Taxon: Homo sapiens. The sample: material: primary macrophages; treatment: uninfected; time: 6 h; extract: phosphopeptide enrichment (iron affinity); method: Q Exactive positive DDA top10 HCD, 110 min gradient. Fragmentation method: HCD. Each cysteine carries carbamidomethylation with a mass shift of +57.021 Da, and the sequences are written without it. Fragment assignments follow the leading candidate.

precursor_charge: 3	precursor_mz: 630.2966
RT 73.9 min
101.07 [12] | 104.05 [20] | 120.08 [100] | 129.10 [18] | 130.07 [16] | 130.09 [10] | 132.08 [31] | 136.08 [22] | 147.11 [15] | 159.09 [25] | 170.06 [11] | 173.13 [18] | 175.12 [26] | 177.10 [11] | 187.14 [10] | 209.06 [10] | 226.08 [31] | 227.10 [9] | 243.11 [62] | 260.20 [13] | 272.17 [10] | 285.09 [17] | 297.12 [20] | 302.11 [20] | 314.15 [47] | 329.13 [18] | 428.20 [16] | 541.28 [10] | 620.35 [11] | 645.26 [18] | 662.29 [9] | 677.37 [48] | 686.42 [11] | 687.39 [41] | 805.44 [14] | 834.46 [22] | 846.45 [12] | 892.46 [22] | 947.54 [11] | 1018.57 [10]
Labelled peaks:
- 175.12: y1
- 620.35: y5
- 677.37: y6
- 805.44: y7
- 892.46: y8
- 314.15: b3
- 662.29: b6
- 297.12: b3-NH3
- 645.26: b6-NH3
- 101.07: a1
- 243.11: int. QGG
- 104.05: imm M
- 120.08: imm F
- 136.08: imm Y
Sequences that fit:
* QQGYNAMGFSQGGQFLR (prob. 0.90)
Intensity explained: 50%; Backbone bonds with an ion: 7 of 16; Protein match: Palmitoyl-protein thioesterase 1 (PPT1, P50897); Taxon: Homo sapiens; Neutral mass: 1887.868 Da; Residues the ladder does not order: Q1-G3, Y4-A6, M7-F9, G13-L16